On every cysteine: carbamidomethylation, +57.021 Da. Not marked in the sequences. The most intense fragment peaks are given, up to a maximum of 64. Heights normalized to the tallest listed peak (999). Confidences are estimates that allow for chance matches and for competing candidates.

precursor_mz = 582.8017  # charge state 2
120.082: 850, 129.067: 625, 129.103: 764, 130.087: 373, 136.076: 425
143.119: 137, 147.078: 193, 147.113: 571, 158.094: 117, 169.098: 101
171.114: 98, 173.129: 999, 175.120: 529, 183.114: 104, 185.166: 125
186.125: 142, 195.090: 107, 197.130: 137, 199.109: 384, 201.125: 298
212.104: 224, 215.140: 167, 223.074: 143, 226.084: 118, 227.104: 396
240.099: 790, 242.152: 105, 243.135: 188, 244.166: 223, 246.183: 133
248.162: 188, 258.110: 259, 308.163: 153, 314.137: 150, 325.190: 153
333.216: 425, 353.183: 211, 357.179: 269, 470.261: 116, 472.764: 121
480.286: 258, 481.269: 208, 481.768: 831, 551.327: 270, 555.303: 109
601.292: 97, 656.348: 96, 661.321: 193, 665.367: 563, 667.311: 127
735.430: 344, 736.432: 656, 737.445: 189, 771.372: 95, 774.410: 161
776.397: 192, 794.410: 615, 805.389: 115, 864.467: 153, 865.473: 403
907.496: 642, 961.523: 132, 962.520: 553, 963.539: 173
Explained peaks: 147.11: y1 +K; 246.18: y2 +V; 333.22: y3 +S; 480.29: y4 +F; 551.33: y5 +A; 665.37: y6 +N; 794.41: y7 +E; 907.50: y8 +L; 258.11: b2 +EQ; 129.10: y1-18; 130.09: y1-17; 776.40: y7-18; 240.10: b2-18; 353.18: b3-18; 667.31: b6-18; 357.18: internal LEN; 120.08: immonium F
Match: EQLENAFSVK, probability 99%
PTMs: none; Formula: C51H81N13O18; Theoretical neutral mass: 1163.5823 Da; Precursor mass error: +5.7 ppm; Intensity explained: 39%; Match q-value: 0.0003; Measured neutral mass: 1163.589 Da

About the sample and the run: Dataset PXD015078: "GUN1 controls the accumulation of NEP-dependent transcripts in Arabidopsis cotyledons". Biological source: Arabidopsis thaliana. Conditions of this sample: strain: Col-0; genotype: wild type; material: seedlings (cotyledons); treatment: none (no lincomycin); time: 6 days after sowing; extract: soluble protein fraction. Enzyme: trypsin. Spectrometer: Q Exactive.